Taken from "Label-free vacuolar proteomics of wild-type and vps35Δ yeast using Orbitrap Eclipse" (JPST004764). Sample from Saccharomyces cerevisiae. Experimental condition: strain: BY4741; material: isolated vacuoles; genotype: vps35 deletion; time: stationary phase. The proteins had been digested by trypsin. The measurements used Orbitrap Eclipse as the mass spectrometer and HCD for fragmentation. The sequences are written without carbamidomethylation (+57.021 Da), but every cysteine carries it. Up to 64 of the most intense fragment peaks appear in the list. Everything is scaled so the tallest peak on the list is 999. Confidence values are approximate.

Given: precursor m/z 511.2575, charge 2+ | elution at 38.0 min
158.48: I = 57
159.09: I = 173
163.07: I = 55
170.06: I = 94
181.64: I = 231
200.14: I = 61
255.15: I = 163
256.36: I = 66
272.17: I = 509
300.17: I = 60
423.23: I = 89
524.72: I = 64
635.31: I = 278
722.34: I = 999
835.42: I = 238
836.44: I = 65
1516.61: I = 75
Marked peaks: 423.23 = y3; 635.31 = y5; 722.34 = y6; 835.42 = y7; 300.17 = b2; 272.17 = a2; 159.09 = imm(W)
Peptide call: WISPDTFR
Match confidence: very high, 99%
Chemical formula: C48H68N12O13; Calculated mass: 1020.5029 Da; Precursor error: -2.4 ppm; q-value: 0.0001